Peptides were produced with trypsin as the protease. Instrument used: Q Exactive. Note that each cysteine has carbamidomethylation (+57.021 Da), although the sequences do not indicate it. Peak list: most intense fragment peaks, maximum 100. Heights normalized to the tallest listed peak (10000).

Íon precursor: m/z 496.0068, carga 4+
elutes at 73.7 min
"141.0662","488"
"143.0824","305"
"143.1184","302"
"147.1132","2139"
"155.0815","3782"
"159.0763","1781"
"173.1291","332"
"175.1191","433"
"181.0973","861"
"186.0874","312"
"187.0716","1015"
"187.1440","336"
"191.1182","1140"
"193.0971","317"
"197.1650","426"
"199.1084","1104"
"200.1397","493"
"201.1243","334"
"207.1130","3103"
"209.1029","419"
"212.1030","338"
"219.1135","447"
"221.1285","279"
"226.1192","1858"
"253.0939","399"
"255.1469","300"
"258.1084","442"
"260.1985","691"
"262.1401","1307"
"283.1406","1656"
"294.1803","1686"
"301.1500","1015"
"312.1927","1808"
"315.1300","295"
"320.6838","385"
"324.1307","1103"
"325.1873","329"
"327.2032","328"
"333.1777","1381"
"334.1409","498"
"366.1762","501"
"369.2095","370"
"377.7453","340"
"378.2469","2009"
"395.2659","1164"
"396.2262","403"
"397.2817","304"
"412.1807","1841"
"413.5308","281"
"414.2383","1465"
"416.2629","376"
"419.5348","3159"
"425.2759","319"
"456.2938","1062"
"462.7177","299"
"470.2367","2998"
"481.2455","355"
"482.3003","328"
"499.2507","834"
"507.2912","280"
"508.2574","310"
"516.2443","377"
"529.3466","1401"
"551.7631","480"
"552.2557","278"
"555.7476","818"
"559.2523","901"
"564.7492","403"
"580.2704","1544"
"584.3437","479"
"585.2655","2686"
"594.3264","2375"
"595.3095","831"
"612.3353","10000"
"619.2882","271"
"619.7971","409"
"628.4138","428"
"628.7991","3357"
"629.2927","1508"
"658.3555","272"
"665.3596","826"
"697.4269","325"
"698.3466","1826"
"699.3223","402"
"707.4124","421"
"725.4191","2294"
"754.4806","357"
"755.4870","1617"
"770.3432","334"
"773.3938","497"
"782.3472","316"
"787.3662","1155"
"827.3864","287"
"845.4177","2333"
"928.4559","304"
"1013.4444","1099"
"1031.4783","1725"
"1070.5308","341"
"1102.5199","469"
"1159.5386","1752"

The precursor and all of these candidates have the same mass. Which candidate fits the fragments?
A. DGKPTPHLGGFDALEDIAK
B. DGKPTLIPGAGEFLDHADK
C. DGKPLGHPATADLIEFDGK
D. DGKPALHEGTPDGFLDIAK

DGKPTLIPGAGEFLDHADK, candidate B.

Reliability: confident, 99%
Assignments: y1 147.1132, y2 262.1401, y3 333.1777, y4 470.2367, y5 585.2655, y6 698.3466, y7 845.4177, y9 1031.4783, y9^2+ 516.2443, y10 1102.5199, y10^2+ 551.7631, y11 1159.5386, y11^2+ 580.2704, y12^2+ 628.7991, y12^3+ 419.5348, b3 301.1500, b5 499.2507, b6 612.3353, b7 725.4191, y12-H2O^2+ 619.7971, b3-H2O 283.1406, b5-H2O 481.2455, b6-H2O 594.3264, b6-NH3 595.3095, b7-H2O 707.4124, a6 584.3437, a7 697.4269, PG internal 155.0815, GE-CO internal 159.0763, PT-H2O internal 181.0973, GAG internal 186.0874, GE internal 187.0716, PT internal 199.1084, HA internal 209.1029, PGA internal 226.1192, DH internal 253.0939, AGE internal 258.1084, PTL-H2O internal 294.1803, PTL internal 312.1927, GAGE internal 315.1300, DHA internal 324.1307, KPT internal 327.2032, GEF internal 334.1409, LDH internal 366.1762, PGAGE internal 412.1807, PTLI internal 425.2759, PGAGEF internal 559.2523